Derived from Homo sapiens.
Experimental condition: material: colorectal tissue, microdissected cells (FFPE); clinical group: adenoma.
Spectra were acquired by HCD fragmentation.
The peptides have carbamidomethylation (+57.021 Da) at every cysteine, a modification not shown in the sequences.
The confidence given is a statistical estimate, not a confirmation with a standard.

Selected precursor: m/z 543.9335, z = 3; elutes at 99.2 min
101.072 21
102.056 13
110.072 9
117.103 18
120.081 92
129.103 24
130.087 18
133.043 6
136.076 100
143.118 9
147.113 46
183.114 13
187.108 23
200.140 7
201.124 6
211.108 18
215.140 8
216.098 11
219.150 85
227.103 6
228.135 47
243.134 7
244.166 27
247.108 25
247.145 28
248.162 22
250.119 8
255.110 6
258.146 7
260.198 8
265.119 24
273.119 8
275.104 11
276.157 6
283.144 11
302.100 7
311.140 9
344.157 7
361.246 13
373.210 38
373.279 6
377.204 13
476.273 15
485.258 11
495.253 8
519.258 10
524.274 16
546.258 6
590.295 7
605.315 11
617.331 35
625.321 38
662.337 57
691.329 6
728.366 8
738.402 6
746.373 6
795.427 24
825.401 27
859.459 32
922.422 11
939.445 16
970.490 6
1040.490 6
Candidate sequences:
  FVGSQATNYGEDLTK (confidence 0.99)
Modified residues: none
Calculated monoisotopic mass: 1628.7682 Da
Precursor error: +6.4 ppm
Bond coverage: 11 of 14
Protein match: Reticulocalbin-1 (RCN1, Q15293)
Neutral mass: 1628.779 Da
Labelled peaks:
ion	m/z
imm Q	101.072
imm E	102.056
imm F	120.081
y1-H2O	129.103
y1-NH3	130.087
imm Y	136.076
y1	147.113
internal-LT	215.140
internal-SQ	216.098
a2	219.150
b2	247.145
y2	248.162
internal-GSQ-H2O	255.110
internal-GSQ	273.119
internal-GED	302.100
internal-GSQA	344.157
y3	361.246
y4	476.273
b5	519.258
b6	590.295
y5	605.315
y6	662.337
y7	825.401
y8-NH3	922.422
y8	939.445
y9	1040.490